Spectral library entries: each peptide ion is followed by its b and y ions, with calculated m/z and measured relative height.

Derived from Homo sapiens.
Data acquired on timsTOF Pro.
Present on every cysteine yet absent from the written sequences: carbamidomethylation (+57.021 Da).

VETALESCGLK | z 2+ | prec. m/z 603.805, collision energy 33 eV
229.118 999 b2
330.166 623 b3
477.249 327 y4
564.281 557 y5
693.324 539 y6
806.408 836 y7
877.445 515 y8
947.414 315 b9
978.492 151 y9

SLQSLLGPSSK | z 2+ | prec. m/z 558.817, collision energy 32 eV
329.182 379 b3
416.214 232 b4
418.230 669 y4
475.251 794 y5
588.335 999 y6
642.382 415 b6
699.404 410 b7
701.419 343 y7
788.451 700 y8
916.510 187 y9

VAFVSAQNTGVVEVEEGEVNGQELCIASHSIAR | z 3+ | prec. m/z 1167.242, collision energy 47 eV
318.181 792 b3
417.250 860 b4
504.282 353 b5
575.319 645 b6
670.363 692 y6
703.377 622 b7
741.400 476 y7
817.420 292 b8
827.920 630 y15^2+
854.484 522 y8
918.468 215 b9
975.489 592 b10
1014.515 461 y9
1049.995 999 y19^2+
1074.558 569 b11
1099.529 561 y20^2+
1213.584 676 y22^2+
1263.119 792 y23^2+
1291.629 845 y24^2+
1342.153 615 y25^2+
1399.175 323 y26^2+
1463.204 584 y27^2+
1498.723 353 y28^2+
1542.239 384 y29^2+

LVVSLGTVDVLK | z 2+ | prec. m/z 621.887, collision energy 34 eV
260.197 393 y2
312.228 170 b3
359.265 257 y3
399.260 368 b4
474.292 291 y4
569.366 34 b6
573.361 182 y5
674.408 631 y6
731.430 881 y7
769.482 105 b8
844.514 182 y8
884.509 142 b9
931.546 999 y9
1030.614 557 y10
1129.683 114 y11

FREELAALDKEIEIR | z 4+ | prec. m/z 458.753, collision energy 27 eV
288.203 296 y2
394.237 334 y6^2+
417.246 31 y3
433.219 413 b3
451.751 203 y7^2+
508.293 327 y8^2+
530.330 382 y4
543.811 372 y9^2+
562.262 999 b4
579.330 389 y10^2+
659.372 431 y5
675.346 424 b5
708.380 376 b12^2+
746.383 303 b6
787.467 438 y6
902.494 496 y7
930.504 124 b8
1015.578 76 y8
1086.615 96 y9

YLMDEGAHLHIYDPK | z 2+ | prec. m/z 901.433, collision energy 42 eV
244.166 999 y2
277.155 421 b2
408.195 276 b3
522.256 521 y4
523.222 504 b4
635.340 478 y5
652.265 263 b5
709.286 320 b6
772.399 482 y6
885.483 140 y7
917.382 526 b8
1022.542 561 y8
1030.466 254 b9
1093.579 162 y9
1150.600 250 y10
1167.525 723 b10
1279.643 289 y11
1280.609 197 b11
1394.670 127 y12
1443.673 350 b12
1525.710 232 y13
1558.699 346 b13

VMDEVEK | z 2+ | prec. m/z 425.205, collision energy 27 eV
276.155 546 y2
346.143 448 b3
475.186 448 b4
504.266 512 y4
619.293 999 y5
750.334 438 y6

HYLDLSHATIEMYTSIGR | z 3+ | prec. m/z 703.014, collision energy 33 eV
301.130 622 b2
414.208 485 y7^2+
469.230 759 b8^2+
519.754 520 b9^2+
529.241 490 b4
533.304 419 y5
621.313 54 y11^2+
640.817 365 b11^2+
642.325 383 b5
696.367 461 y6
729.357 449 b6
827.408 353 y7
903.956 520 y16^2+
938.451 502 b16^2+
956.451 921 y8
966.962 999 b17^2+
985.488 455 y17^2+
1069.535 263 y9
1170.582 299 y10
1241.620 550 y11
1280.627 311 b11

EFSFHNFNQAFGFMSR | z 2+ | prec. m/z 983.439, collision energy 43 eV
597.281 692 y5
648.278 475 b5
744.350 999 y6
762.321 412 b6
815.387 503 y7
909.389 433 b7
943.445 587 y8
1057.488 475 y9
1204.557 196 y10
1318.600 510 y11

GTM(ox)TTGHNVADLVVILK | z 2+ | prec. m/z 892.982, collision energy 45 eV
373.281 999 y3
472.349 306 y4
684.502 672 y6
915.399 349 b9
1083.677 453 y10
1101.463 300 b11
1214.547 284 b12
1277.758 322 y12
1313.615 426 b13

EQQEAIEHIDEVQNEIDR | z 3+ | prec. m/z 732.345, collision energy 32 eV
386.167 537 b3
403.230 367 y3
437.225 723 y7^2+
483.220 680 b8^2+
532.273 313 y4
586.247 404 b5
646.315 558 y5
684.331 399 y11^2+
711.331 632 b12^2+
748.852 313 y12^2+
774.374 53 y6
775.360 191 b13^2+
805.394 191 y13^2+
840.913 282 y14^2+
873.442 234 y7
905.434 999 y15^2+
953.445 516 b16^2+
969.464 494 y16^2+
1117.512 340 y9